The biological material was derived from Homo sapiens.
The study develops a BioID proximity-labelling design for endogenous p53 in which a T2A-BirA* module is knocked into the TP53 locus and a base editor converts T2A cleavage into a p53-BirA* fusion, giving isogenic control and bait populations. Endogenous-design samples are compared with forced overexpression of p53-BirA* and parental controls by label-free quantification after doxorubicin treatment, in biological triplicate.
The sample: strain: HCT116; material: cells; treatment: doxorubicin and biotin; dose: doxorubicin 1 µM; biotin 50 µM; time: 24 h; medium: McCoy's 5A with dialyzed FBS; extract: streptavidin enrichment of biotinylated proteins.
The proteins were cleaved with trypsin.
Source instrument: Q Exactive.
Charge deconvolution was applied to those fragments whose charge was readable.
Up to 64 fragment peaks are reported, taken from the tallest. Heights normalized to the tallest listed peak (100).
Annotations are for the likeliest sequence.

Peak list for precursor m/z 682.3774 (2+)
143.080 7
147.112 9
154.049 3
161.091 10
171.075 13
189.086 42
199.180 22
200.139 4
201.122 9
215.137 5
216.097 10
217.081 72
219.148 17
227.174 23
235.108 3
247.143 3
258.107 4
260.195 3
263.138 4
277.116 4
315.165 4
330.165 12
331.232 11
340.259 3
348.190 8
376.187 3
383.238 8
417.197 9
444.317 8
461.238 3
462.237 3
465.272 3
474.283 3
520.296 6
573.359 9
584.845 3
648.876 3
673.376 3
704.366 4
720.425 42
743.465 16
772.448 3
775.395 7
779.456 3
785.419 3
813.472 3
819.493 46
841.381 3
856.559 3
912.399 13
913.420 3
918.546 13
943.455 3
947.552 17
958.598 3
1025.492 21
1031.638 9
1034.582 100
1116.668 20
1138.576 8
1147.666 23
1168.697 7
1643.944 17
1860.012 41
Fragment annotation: 147.112 y1 +K, 260.195 y2 +L, 331.232 y3 +A, 444.317 y4 +I, 573.359 y5 +E, 720.425 y6 +F, 819.493 y7 +V, 947.552 y8 +Q, 474.283 y8^2, 1034.582 y9 +S, 1147.666 y10 +I, 217.081 b2 +SE, 330.165 b3 +I, 417.197 b4 +S, 465.272 y8-H2O^2, 189.086 a2, 201.122 internal IS, 216.097 internal SQ, 219.148 internal VF-CO, 247.143 internal VF, 277.116 internal FE, 315.165 internal SQV, 376.187 internal VFE, 461.238 internal FEIA
Hits:
1. SEISQVFEIALK | very strong
Monoisotopic mass: 1362.7395 Da; Backbone bonds with an ion: 10 of 11; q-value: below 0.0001; Protein: Double-stranded RNA-binding protein Staufen homolog 1 (STAU1, O95793); Residues: 184-195; Protein's organism: Homo sapiens; Order not fixed by the main ion series: S1-E2